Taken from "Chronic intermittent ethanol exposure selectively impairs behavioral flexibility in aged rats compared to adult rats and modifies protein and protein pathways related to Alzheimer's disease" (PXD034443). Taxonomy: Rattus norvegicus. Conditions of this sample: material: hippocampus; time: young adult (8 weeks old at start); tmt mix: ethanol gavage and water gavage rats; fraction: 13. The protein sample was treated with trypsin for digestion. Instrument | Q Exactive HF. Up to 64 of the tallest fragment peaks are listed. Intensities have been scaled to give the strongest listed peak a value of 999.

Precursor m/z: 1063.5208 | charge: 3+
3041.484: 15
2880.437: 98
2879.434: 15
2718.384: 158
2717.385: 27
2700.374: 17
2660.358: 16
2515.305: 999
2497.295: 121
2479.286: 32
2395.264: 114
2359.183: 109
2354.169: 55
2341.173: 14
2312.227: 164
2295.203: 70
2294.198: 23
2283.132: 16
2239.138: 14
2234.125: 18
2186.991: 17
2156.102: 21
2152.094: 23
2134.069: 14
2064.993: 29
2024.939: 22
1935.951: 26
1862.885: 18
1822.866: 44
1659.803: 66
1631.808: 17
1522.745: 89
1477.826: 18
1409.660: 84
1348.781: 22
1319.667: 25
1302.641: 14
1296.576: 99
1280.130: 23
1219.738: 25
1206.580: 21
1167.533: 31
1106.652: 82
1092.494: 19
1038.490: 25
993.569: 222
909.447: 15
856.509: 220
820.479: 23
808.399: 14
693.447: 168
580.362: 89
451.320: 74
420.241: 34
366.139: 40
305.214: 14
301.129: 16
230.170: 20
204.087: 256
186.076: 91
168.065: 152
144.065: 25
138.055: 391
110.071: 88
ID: [TMTpro]-DNATEEEILHYLEK[TMTpro], glycosylated (about 876 Da of glycan, composition uncertain), fairly high, 90%
Observed mass: 3187.541 Da
Assignments:
  110.071 immonium H
  138.055 HexNAc fragment oxonium
  144.065 HexNAc fragment oxonium
  168.065 HexNAc-2H2O oxonium
  186.076 HexNAc-H2O oxonium
  204.087 HexNAc oxonium
  301.129 int(HY)
  305.214 tag ion
  366.139 HexHexNAc oxonium
  420.241 b1+
  451.320 y1+
  580.362 y2+
  693.447 y3+
  856.509 y4+
  993.569 y5+
  1106.652 y6+
  1206.580 b8+
  1219.738 y7+
  1302.641 b9-NH3+
  1319.667 b9+
  1348.781 y8+
  1477.826 y9+
  2312.227 Y0+
  2515.305 Y1+
  2718.384 Y2+
  2880.437 Y3+